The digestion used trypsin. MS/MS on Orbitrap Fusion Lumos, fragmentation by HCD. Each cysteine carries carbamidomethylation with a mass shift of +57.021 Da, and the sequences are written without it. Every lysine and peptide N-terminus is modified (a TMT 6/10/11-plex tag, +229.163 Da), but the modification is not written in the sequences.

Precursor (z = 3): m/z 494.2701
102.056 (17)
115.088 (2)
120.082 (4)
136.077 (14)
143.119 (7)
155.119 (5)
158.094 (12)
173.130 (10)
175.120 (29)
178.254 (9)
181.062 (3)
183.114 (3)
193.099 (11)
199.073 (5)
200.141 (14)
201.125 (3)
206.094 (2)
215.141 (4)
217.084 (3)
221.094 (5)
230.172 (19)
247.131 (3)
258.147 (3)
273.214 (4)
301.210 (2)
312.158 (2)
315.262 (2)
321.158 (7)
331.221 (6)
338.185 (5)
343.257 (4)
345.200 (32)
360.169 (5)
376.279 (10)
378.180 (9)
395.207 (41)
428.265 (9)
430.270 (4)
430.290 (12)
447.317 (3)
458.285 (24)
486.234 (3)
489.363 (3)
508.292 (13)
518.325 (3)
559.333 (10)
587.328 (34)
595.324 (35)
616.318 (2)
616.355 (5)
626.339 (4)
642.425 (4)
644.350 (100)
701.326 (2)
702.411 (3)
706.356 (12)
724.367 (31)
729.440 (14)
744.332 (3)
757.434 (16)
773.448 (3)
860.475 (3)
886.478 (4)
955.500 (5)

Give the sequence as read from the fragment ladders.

With a charge of 3+, the precursor at m/z 494.2701 amounts to 1479.788 Da as a neutral molecule.

y series, C-terminal residue first, counted from water plus a proton (19.018):
y1 175.120: +156.102 = R
y2 338.185: +163.065 = Y
y3 395.207: +57.022 = G
y4 508.292: +113.085 = L/I
y5 595.324: +87.032 = S
y6 724.367: +129.043 = E
What is left from the last y ion to MH+: 756.43 = residues left unassigned

Reading from the N-terminal end, the b series starts at a proton (1.007):
b1 345.200: +344.193 = D with the terminal +229.16
b2 458.285: +113.085 = L/I
b3 587.328: +129.043 = E
b4 644.350: +57.022 = G
b5 757.434: +113.084 = L/I
b6 886.478: +129.044 = E

Peptide: DIEGIESIGYR | calculated mass: 1479.777 Da. The masses do not tell L from I, so that choice is not read from the ladders.

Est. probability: 99%
Peak assignments: imm(E) = 102.06, imm(Y) = 136.08, y1-NH3 = 158.09, internal SI-CO = 173.13, y1 = 175.12, internal SI-H2O = 183.11, internal GY-CO = 193.10, internal ES-H2O = 199.07, internal SI = 201.13, internal ES = 217.08, internal GY = 221.09, cleaved tag = 230.17, internal SIG = 258.15, y2-NH3 = 321.16, y2 = 338.19, b1 = 345.20, y3-NH3 = 378.18, y3 = 395.21, a2 = 430.29, b2 = 458.29, y4 = 508.29, a3 = 559.33, b3 = 587.33, y5 = 595.32, a4 = 616.36, b4-H2O = 626.34, b4 = 644.35, y6-H2O = 706.36, y6 = 724.37, a5 = 729.44, b5 = 757.43, b6 = 886.48, b7-H2O = 955.50